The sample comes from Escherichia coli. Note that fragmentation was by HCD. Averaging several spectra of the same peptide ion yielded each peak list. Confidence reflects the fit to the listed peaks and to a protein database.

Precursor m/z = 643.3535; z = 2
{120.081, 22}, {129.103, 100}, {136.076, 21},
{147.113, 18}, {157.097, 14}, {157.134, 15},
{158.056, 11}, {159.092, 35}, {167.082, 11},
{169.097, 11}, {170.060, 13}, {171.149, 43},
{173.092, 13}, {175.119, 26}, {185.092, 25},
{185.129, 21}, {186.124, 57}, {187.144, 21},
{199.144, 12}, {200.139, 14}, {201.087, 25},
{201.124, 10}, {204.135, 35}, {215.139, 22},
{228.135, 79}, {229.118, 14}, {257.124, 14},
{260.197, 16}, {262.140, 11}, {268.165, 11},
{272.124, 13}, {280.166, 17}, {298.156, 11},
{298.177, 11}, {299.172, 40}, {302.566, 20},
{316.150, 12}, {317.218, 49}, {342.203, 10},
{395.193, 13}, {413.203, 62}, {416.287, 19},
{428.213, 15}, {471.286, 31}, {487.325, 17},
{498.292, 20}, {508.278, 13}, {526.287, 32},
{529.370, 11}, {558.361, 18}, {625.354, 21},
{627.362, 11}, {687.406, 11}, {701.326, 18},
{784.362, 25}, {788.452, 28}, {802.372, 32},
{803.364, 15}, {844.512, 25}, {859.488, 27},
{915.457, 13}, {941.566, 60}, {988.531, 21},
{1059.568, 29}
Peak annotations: {"147.113": "y1", "204.135": "y2", "317.218": "y3", "487.325": "y5", "558.361": "y6", "687.406": "y7", "788.452": "y8", "859.488": "y9", "988.531": "y10", "1059.568": "y11", "298.177": "b3", "129.103": "y1-H2O", "186.124": "y2-H2O", "280.166": "b3-H2O", "199.144": "a2"}
Potential peptides:
#1 (+42.01)-AIAEATEAGLLGK (confident)
PTMs: acetylation on the N-terminus | Elemental formula: C56H96N14O20 | Theoretical neutral mass: 1284.6925 Da | Share of listed intensity explained: 30% | Cleavages seen: 10 of 12 | Source protein: NADH-quinone oxidoreductase subunit F (nuoF, P31979) | Residues: 146-158